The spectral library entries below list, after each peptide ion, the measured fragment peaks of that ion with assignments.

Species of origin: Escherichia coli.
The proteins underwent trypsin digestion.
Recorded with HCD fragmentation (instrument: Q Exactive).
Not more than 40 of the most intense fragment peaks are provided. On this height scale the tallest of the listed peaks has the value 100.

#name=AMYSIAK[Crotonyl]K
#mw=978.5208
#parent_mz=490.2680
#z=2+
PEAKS
104.053(7)(imm. M)  120.081(95)  127.087(92)
129.103(3)(y1-H2O)  130.087(3)(y1-NH3)  136.076(59)(imm. Y)
147.113(7)(y1)  152.107(100)  158.092(4)
165.102(31)  169.134(4)  175.090(56)(a2)
175.119(13)  203.085(20)(b2)  223.108(4)
242.083(2)  251.102(3)  259.108(3)
267.116(4)  268.166(13)  276.133(4)
308.161(9)  343.235(27)(y2)  346.178(3)
379.208(25)  381.248(2)(int. IAK[Crotonyl])  407.714(17)
414.271(27)(y3)  448.230(2)  472.734(22)
508.253(26)  527.359(17)(y4)  527.432(3)
614.388(33)(y5)  687.357(3)  704.374(58)
759.443(3)(y6-H2O)  777.451(23)(y6)  815.401(11)
832.424(10)
$$$$
Probability: 99%

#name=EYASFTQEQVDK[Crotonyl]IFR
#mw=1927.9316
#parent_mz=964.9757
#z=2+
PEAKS
101.071(24)(imm. Q)  110.072(25)  120.081(84)(imm. F)
129.102(34)  131.082(13)(int. AS-CO)  136.076(57)(imm. Y)
152.107(100)  159.077(19)(int. AS)  159.092(15)
169.134(18)  175.119(65)(y1)  207.113(23)(int. YA-CO)
230.113(18)(int. TQ)  235.108(24)(int. YA)  247.108(40)
249.123(19)(int. FT)  265.118(94)(a2)  275.103(33)(b2-H2O)
293.113(64)(b2)  318.145(34)  322.187(63)(y2)
346.140(47)(b3-H2O)  364.151(30)(b3)  389.184(18)
415.161(45)  427.181(14)  433.172(34)(b4-H2O)
435.272(37)(y3)  631.394(70)(y4)  746.421(66)(y5)
845.489(49)(y6)  956.524(14)(y7-NH3)  973.547(68)(y7)
1078.547(14)  1102.590(89)(y8)  1213.620(29)(y9-NH3)
1230.651(55)(y9)  1331.696(97)(y10)  1478.762(28)(y11)
1565.799(27)(y12)
$$$$
Probability: 99%

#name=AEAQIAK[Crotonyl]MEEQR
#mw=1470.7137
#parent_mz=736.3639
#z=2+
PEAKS
101.071(9)(imm. Q)  102.055(7)(imm. E)  106.608(5)
129.103(5)  133.086(6)  152.107(42)
155.082(7)  173.092(28)(a2)  175.119(13)(y1)
183.077(9)(b2-H2O)  200.103(39)(int. AQ)  201.087(70)(b2)
214.155(5)  268.166(8)(int. AK[Crotonyl])  272.124(22)(b3)
286.151(5)(y2-NH3)  289.151(15)  296.197(10)
303.178(23)(y2)  311.135(6)(int. EAQ-H2O)  313.187(9)(int. AQI)
329.145(9)(int. EAQ)  372.188(5)(a4)  400.183(23)(b4)
432.221(15)(y3)  506.809(6)  513.269(8)(b5)
561.262(22)(y4)  591.801(9)(y9-H2O^2+)  692.304(42)(y5)
717.417(11)  859.414(4)  888.425(39)(y6)
890.420(5)  930.452(8)  959.462(100)(y7)
1012.614(8)  1072.546(46)(y8)  1200.599(10)(y9)
1271.642(11)(y10)
$$$$
Probability: 99%

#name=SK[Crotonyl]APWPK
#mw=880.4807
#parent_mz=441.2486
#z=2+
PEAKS
110.072(16)  112.087(4)  120.081(24)
129.103(14)(y1-H2O)  130.087(8)(y1-NH3)  136.076(12)
140.143(27)  147.113(11)(y1)  152.107(100)
155.082(4)  158.093(5)  159.092(9)(imm. W)
169.098(5)  169.134(4)  175.119(13)
225.124(4)  226.155(8)(y2-H2O)  235.119(4)
244.166(43)(y2)  249.124(7)  256.145(7)
273.033(6)  284.138(5)  284.165(12)
310.115(4)  322.187(4)  355.197(6)(b3)
430.246(8)(y3)  433.263(4)  458.310(7)
485.251(5)  507.268(5)  527.300(8)(y4)
571.393(4)  572.353(5)  598.336(18)(y5)
629.569(5)  632.317(5)  741.694(6)
742.693(8)
$$$$
Probability: 99%

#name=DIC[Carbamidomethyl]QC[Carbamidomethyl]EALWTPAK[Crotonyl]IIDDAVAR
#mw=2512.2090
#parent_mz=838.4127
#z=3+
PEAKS
101.071(26)(imm. Q)  102.055(12)(imm. E)  103.055(12)
110.072(53)  120.081(84)  129.103(64)
130.065(41)  133.043(20)(imm. C(cam))  136.076(63)
140.118(16)  141.102(19)  152.107(100)
159.092(64)(imm. W)  167.082(12)  167.118(15)
175.119(20)(y1)  183.113(12)  186.124(12)
200.140(21)  201.124(34)(a2)  212.103(29)
228.134(20)  246.157(12)(y2)  251.151(11)
283.144(12)  289.097(21)  361.117(15)(int. C[Carbamidomethyl]EA)
365.218(45)(int. PAK[Crotonyl])  416.262(34)(y4)  478.305(12)(int. PAK[Crotonyl]I)
531.290(32)(y5)  571.322(23)  618.852(29)(y11^2+)
646.316(29)(y6)  759.401(67)(y7)  872.485(50)(y8)
877.316(15)(b7)  1068.606(22)(y9)  1139.642(13)(y10)
1236.695(56)(y11)
$$$$
Probability: 99%